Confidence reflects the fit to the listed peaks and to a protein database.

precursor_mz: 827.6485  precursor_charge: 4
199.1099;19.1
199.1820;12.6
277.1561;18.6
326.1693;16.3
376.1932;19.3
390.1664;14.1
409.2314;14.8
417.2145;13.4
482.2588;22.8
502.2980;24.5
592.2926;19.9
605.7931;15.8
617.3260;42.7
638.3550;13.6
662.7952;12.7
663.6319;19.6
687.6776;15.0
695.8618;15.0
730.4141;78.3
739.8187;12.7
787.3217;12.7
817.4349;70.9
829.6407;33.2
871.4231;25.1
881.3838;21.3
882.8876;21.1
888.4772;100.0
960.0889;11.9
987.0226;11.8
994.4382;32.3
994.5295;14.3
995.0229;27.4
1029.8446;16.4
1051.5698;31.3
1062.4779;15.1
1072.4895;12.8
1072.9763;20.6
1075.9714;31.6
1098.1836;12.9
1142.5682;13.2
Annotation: 502.2980 = y4; 617.3260 = y5; 730.4141 = y6; 817.4349 = y7; 409.2314 = y7^2; 888.4772 = y8; 695.8618 = y12^2; 482.2588 = b5; 638.3550 = b7; 1072.4895 = b20^2; 277.1561 = int YL; 326.1693 = int PID; 390.1664 = int PEY
Match: GVPIDGVGFQC(+57.02)HFIN(+0.98)GMSPEYLASIDQNIK
Estimated confidence: favoured
Other candidates: GVPIDGVGFQC(+57.02)HFINGMSPEYLASIDQNIK picked at isotope +1 (outside chance)
Protein's organism: Acetivibrio thermocellus
Precursor neutral mass: 3306.565 Da

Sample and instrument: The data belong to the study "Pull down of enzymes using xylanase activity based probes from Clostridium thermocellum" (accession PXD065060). The specimen is from Acetivibrio thermocellus DSM 2360. Sample details: strain: DSM 2360; material: secretome; medium: MTC medium with cellobiose. The enzyme used for digestion was trypsin. Instrument of acquisition: timsTOF HT.